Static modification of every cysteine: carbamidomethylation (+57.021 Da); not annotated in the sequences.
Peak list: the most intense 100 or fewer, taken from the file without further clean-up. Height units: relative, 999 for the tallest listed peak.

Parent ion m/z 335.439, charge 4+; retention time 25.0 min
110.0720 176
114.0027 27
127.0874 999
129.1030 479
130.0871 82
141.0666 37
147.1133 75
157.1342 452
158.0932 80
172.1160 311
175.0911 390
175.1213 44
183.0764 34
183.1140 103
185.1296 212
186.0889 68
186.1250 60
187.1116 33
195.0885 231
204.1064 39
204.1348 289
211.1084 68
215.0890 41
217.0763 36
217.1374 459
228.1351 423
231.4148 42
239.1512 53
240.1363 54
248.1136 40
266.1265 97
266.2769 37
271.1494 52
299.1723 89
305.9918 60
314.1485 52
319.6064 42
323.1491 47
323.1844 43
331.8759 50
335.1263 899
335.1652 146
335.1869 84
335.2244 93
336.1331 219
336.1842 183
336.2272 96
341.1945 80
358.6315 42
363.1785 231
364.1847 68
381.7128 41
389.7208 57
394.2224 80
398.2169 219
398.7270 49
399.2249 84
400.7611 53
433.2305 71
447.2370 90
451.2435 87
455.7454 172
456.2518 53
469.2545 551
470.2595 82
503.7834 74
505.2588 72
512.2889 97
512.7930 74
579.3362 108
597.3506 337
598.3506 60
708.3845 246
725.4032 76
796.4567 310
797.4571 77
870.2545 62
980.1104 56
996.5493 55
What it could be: {"LAMLNAQKAGHGK": "very high"}
PTMs: none | Theoretical neutral mass: 1337.7238 Da | From protein: Spermatogenesis-associated protein 13 (SPATA13, Q96N96) | Species: Homo sapiens | Measured neutral mass: 1337.727 Da
Fragment ions:
m/z 147.11: y1
m/z 204.13: y2
m/z 341.19: y3
m/z 398.22: y4
m/z 469.25: y5
m/z 597.35: y6
m/z 725.40: y7
m/z 796.46: y8
m/z 398.73: y8^2
m/z 455.75: y9^2
m/z 512.29: y10^2
m/z 185.13: b2
m/z 129.10: y1-H2O
m/z 130.09: y1-NH3
m/z 186.13: y2-H2O
m/z 187.11: y2-NH3
m/z 323.18: y3-H2O
m/z 708.38: y7-NH3
m/z 447.24: y9-NH3^2
m/z 503.78: y10-NH3^2
m/z 157.13: a2
m/z 266.13: int. AGH
m/z 299.17: int. LNA
m/z 314.15: int. NAQ
m/z 323.15: int. AGHG
m/z 394.22: int. KAGH
m/z 110.07: immonium H
m/z 470.26: y5 isotope
m/z 512.79: y10^2 isotope
m/z 598.35: y6 isotope
m/z 797.46: y8 isotope

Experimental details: Sample: Homo sapiens. The digesting enzyme was trypsin. Precursors were fragmented using HCD.